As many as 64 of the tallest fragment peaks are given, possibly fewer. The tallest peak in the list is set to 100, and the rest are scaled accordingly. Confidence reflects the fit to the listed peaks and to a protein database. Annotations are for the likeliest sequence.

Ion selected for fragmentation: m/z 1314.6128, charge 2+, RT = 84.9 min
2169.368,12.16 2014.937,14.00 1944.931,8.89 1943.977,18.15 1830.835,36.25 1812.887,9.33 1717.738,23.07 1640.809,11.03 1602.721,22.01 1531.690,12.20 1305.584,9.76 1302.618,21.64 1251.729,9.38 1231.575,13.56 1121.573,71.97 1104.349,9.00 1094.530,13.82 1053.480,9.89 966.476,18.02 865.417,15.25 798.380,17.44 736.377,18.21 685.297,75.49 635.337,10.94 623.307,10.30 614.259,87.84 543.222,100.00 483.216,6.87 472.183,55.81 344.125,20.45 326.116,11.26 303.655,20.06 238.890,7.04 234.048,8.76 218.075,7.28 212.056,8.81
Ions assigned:
* 543.22 = b5
* 614.26 = b6
* 685.30 = b7
* 472.18 = b4
* 1830.84 = y17
* 1717.74 = y16
* 1602.72 = y15
* 1302.62 = y12
* 344.13 = b3
* 736.38 = y7
* 966.48 = y9
* 798.38 = b8
* 865.42 = y8
* 2014.94 = y19
* 1094.53 = y10
* 1231.58 = y11
* 1531.69 = y14
* 326.12 = b3-H2O
* 635.34 = y6
* 1305.58 = precursor-H2O(2+)
Ranking:
  C(+39.99)SLQAAAILDANDAHQTETSSSQVK: 70%
  other: 30%

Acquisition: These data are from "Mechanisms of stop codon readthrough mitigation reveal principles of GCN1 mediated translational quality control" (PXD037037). Species in the dataset: Caenorhabditis elegans and Homo sapiens. Protease used: trypsin. Precursors were fragmented using HCD; instrument: Q Exactive HF.